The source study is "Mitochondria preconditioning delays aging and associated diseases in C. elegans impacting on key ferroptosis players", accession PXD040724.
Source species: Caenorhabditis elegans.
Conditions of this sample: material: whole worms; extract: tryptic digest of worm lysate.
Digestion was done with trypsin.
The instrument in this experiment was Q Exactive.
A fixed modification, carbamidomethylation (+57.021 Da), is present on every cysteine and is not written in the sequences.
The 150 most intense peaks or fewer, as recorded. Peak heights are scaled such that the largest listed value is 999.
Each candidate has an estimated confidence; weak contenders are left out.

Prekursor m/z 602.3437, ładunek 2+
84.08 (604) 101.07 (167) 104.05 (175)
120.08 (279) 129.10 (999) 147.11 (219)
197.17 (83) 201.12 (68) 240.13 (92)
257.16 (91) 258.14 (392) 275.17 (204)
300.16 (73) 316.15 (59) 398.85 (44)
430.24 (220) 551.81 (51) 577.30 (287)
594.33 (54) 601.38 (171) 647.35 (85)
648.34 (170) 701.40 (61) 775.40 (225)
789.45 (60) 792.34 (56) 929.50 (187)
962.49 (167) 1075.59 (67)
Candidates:
- KLSQMILDQK, probability 99%
Modifications: none
Calculated monoisotopic mass: 1202.6693 Da
Cleavages seen: 5 of 9
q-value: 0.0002
Fragment annotation: imm K-NH3 = 84.08, imm Q = 101.07, imm M = 104.05, y1-H2O = 129.10, y1 = 147.11, y2-H2O = 257.16, y2-NH3 = 258.14, y2 = 275.17, b6 = 701.40, b8 = 929.50, y8 = 962.49, y9 = 1075.59